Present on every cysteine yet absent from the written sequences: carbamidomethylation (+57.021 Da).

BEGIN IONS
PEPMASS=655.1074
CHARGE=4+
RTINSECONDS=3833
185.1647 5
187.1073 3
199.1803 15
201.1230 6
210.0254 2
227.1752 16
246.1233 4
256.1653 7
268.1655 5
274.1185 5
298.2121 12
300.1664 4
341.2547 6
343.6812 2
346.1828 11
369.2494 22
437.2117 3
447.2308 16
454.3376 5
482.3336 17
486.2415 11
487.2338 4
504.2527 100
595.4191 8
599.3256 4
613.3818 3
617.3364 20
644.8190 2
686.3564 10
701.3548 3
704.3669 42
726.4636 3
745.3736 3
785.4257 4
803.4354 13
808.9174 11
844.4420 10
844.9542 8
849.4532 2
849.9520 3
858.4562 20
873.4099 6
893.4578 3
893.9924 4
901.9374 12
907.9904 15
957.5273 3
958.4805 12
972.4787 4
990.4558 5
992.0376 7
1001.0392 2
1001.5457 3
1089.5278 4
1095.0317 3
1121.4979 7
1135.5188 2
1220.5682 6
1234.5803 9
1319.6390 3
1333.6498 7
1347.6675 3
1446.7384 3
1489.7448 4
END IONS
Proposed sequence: ILAAIIMKKDSEDMGVVVSLGTGNR
ID confidence: near certain, 99%
Formula: C112H197N31O36S2
Precursor mass error: +1.0 ppm
Bond coverage: 14 of 24
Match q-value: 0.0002
Protein match: Double-stranded RNA-specific adenosine deaminase (ADAR, P55265)
Peaks accounted for:
VS internal 187.1073
a2 199.1803
SL internal 201.1230
b2 227.1752
LAA internal 256.1653
b3 298.2121
y6-18(2+) 300.1664
a4 341.2547
y7-18(2+) 343.6812
y3 346.1828
b4 369.2494
y4 447.2308
a5 454.3376
b5 482.3336
y5-18 486.2415
y5 504.2527
b6 595.4191
y6-18 599.3256
y6 617.3364
y7-18 686.3564
y7 704.3669
b7 726.4636
y8-18 785.4257
y8 803.4354
b15(2+) 808.9174
b16-18(2+) 849.4532
b16-18(2+) M+1 849.9520
b16(2+) 858.4562
b17(2+) 907.9904
b18(2+) 957.5273
b19-18(2+) 992.0376
b19(2+) 1001.0392
b19(2+) M+1 1001.5457

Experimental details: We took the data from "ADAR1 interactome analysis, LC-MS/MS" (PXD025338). Sample origin: Homo sapiens. Sample details: strain: HEK-293T; material: cells. Digestion protease: trypsin. Data were collected with HCD fragmentation on Q Exactive.